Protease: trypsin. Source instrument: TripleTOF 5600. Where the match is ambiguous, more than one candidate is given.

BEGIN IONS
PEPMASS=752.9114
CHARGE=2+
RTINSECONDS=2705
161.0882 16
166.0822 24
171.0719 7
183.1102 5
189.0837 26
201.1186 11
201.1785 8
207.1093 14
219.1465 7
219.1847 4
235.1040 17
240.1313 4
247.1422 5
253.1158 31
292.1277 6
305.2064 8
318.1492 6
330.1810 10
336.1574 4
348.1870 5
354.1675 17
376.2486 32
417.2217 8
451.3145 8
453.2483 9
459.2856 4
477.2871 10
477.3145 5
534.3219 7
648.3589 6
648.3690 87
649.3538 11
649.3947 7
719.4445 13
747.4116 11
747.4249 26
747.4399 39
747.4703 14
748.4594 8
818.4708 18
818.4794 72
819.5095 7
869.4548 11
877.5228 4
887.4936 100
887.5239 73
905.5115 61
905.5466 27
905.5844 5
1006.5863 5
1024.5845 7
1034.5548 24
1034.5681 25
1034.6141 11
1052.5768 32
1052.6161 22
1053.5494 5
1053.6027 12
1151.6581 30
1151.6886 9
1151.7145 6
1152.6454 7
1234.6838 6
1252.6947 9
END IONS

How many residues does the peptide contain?
Its length is 12 residues.

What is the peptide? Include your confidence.
(+304.21)-ATGNVASFVTSF
Reliability: firm

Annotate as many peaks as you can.
253.12 [y2], 354.17 [y3], 376.25 [b1], 534.32 [b3], 648.36 [b4], 747.42 [b5], 818.47 [b6], 905.51 [b7], 1052.58 [b8], 1151.66 [b9], 1252.69 [b10], 235.10 [y2-H2O], 336.16 [y3-H2O], 459.29 [b2-H2O], 887.49 [b7-H2O], 1034.55 [b8-H2O], 1234.68 [b10-H2O], 1024.58 [a8]

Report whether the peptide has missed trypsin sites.
Missed cleavages: none.

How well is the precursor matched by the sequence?
From the calculated m/z, 752.9011, an error of +13.7 ppm follows.

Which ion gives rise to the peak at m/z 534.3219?
The ion at m/z 534.3219 is b3, corresponding to the first 3 residues (ATG), charge 1+.